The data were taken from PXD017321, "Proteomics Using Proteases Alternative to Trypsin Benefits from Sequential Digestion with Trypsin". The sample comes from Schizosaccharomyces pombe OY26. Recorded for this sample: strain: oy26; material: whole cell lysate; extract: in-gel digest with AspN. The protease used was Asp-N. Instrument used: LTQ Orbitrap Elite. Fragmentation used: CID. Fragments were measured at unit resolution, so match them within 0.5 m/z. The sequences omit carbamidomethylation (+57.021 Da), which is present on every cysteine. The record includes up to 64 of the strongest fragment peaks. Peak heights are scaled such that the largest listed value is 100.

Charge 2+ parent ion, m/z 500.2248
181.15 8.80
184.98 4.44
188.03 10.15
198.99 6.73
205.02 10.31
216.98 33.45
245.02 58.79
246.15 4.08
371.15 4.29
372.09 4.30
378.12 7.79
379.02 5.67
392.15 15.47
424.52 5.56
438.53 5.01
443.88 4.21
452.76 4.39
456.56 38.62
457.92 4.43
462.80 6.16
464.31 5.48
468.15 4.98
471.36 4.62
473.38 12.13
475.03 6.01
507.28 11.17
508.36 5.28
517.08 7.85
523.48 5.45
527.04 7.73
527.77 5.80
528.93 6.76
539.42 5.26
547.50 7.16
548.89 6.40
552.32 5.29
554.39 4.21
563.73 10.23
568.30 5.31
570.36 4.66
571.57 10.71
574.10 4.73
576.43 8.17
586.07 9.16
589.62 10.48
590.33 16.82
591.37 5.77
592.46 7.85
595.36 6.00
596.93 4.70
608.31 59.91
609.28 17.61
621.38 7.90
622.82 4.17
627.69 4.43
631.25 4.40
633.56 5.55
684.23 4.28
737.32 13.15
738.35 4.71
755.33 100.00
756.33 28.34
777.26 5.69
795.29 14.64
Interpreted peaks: y1 +W = 205.02, y4 +KSS = 507.28, y5 +T = 608.31, y6 +F = 755.33, b2 +DE = 245.02, b3 +F = 392.15, b5 +TK = 621.38, b7 +SS = 795.29, y1-NH3 = 188.03, y5-H2O = 590.33, y6-H2O = 737.32, b7-H2O = 777.26, a2 = 216.98, y5-H2O M+1 = 591.37, y5 M+1 = 609.28, y6 M+1 = 756.33
Peptide call: DEFTKSSW [0.99]
Modifications: none
Formula: C45H62N10O16
Share of listed intensity explained: 56%
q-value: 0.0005
Source protein: Pentafunctional AROM polypeptide (aro1, Q9P7R0)
Protein's organism: Schizosaccharomyces pombe
Observed mass: 998.435 Da
Order not shown by the fragments: D1-E2